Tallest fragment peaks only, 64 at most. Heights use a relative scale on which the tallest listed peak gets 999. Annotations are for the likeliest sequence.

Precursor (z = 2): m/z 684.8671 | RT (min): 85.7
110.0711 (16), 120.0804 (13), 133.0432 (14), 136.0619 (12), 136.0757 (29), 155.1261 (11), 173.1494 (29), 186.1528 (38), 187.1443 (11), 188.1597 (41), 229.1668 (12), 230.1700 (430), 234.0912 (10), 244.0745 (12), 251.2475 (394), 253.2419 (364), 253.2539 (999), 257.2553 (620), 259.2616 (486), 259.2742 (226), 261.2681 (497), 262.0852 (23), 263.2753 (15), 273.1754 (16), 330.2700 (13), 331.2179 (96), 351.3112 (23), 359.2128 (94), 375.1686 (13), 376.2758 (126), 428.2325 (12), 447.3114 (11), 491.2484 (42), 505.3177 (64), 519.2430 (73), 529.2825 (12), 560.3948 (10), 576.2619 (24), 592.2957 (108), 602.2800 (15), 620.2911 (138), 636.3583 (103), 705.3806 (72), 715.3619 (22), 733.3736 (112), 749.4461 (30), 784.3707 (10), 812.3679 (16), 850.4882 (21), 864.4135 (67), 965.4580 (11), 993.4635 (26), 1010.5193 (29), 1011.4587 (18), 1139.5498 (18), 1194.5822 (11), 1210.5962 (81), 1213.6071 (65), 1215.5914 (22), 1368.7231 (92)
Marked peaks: 230.1700 whole tag, 620.2911 b3, 376.2758 y1, 733.3736 b4, 592.2957 a3, 636.3583 y3, 331.2179 a1, 359.2128 b1, 1368.7231 parent, 519.2430 b2, 705.3806 a4, 864.4135 b5, 505.3177 y2, 491.2484 a2, 749.4461 y4, 1010.5193 y6, 993.4635 b6, 715.3619 b4-H2O, 850.4882 y5, 602.2800 b3-H2O, 133.0432 C(cam) immonium, 965.4580 a6
Possible identities:
1. [TMT6plex]-EC[Carbamidomethyl]TIMEK[TMT6plex] (confidence 0.99)
Mods: a TMT 6/10/11-plex tag on the N-terminus, carbamidomethylation on C2 and a TMT 6/10/11-plex tag on K7
Chemical formula: C52[13C]8H103N11[15N]2O18S2
Share of listed intensity explained: 30%
Bond coverage: 6 of 6
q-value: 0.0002
Source protein: PHD finger-like domain-containing protein 5A (MGAL_10B052973, A0A8B6FLK5)
Protein positions: 67-73
Species: Mytilus galloprovincialis
Precursor neutral mass: 1367.720 Da

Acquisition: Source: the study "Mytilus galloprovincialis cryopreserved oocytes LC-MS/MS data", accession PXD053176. Sample organism: Mytilus galloprovincialis. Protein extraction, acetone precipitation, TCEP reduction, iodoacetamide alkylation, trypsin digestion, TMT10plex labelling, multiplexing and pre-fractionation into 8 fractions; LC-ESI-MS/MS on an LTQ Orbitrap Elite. Conditions of this sample: material: oocytes; multiplexed conditions: seawater control, DMSO 1.5 M, ethylene glycol 1.5 M, each cryoprotectant with flash freezing or monitored slow freezing; fraction: 3. Proteins were subjected to digestion with trypsin. Acquired on LTQ Orbitrap Elite.